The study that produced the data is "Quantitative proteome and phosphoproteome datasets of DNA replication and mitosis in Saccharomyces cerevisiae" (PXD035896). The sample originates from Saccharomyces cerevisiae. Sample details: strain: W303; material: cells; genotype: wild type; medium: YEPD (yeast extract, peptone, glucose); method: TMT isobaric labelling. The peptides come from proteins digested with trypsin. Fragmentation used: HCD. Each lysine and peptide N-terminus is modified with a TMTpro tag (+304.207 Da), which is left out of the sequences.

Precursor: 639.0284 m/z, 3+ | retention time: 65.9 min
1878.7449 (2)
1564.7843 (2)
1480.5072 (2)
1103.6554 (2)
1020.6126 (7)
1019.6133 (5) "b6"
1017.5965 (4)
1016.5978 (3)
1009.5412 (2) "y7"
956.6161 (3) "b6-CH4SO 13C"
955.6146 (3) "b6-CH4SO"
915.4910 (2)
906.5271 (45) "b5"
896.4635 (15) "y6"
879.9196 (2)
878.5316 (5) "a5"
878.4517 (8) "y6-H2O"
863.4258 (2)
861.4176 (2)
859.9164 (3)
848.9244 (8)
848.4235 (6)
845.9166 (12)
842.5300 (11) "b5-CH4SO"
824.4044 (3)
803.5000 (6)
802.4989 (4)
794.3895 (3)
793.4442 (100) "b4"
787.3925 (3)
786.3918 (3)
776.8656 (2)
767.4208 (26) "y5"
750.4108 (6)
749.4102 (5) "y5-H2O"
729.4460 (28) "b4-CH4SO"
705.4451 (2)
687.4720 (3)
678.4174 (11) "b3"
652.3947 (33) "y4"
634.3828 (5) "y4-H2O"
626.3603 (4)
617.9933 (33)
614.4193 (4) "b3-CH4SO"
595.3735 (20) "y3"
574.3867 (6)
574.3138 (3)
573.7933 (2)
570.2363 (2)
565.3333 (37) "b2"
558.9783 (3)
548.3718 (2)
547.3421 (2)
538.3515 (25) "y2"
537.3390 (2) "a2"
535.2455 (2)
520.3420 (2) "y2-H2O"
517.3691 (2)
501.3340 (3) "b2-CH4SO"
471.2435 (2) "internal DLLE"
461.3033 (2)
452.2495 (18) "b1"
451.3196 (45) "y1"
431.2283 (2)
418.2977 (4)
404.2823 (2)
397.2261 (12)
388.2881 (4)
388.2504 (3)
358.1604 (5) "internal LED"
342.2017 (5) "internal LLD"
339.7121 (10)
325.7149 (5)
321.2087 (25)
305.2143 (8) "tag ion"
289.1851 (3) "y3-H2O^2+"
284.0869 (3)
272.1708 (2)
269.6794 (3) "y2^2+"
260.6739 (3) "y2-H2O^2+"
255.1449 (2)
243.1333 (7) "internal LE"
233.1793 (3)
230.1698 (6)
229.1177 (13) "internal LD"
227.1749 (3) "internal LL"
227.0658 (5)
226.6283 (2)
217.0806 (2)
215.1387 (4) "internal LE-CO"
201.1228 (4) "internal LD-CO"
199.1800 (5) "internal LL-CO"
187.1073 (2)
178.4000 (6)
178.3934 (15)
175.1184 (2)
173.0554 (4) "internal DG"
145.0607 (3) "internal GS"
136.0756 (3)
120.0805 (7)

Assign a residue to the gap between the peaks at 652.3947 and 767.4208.
The match is aspartate (D): gap 115.0261, residue mass 115.0269.

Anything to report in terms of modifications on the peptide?
Yes. Modification list: oxidation on M1.

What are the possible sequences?
M[Oxidation]LLDLLEDGGSK (0.99)

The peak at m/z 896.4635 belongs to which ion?
m/z 896.4635 corresponds to y6, i.e. the last 6 residues (EDGGSK), charge 1+.

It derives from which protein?
Ino eighty subunit 2 (IES2, P40154), residues 219 to 230.

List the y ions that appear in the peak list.
y1, y2, y3, y4, y5, y6 and y7.

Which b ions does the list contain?
b1, b2, b3, b4, b5 and b6.